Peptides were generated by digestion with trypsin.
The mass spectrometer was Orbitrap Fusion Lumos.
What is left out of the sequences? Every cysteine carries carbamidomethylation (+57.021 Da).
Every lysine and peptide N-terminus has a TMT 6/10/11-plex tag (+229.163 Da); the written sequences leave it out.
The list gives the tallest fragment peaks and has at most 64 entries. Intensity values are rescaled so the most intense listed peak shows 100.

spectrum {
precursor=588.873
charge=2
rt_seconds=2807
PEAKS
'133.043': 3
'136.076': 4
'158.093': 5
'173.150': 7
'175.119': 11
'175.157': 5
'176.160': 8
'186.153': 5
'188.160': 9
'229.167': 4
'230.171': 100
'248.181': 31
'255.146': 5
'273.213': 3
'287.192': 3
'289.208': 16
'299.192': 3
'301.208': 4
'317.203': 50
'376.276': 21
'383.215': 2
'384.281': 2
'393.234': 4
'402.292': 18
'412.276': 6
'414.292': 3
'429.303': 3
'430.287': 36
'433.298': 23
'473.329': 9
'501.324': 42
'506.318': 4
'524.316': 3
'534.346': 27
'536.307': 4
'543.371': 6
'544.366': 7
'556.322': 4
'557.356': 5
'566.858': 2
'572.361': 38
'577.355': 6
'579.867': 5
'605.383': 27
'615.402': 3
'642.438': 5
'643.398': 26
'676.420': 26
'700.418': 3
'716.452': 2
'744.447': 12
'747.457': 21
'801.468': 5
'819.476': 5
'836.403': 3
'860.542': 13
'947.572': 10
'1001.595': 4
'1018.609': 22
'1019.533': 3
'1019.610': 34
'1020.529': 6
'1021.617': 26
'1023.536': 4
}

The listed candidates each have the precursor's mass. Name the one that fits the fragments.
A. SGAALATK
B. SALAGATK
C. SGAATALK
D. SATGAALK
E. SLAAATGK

(E)

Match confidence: confident
Fragment annotation: y1 = 376.276, y2 = 433.298, y3 = 534.346, y4 = 605.383, y5 = 676.420, y6 = 747.457, y7 = 860.542, b1 = 317.203, b2 = 430.287, b3 = 501.324, b4 = 572.361, b5 = 643.398, b6 = 744.447, b7 = 801.468, b2-H2O = 412.276, a1 = 289.208, a2 = 402.292, a3 = 473.329, a4 = 544.366, a5 = 615.402, a6 = 716.452, p-H2O²⁺ = 579.867, tag ion = 230.171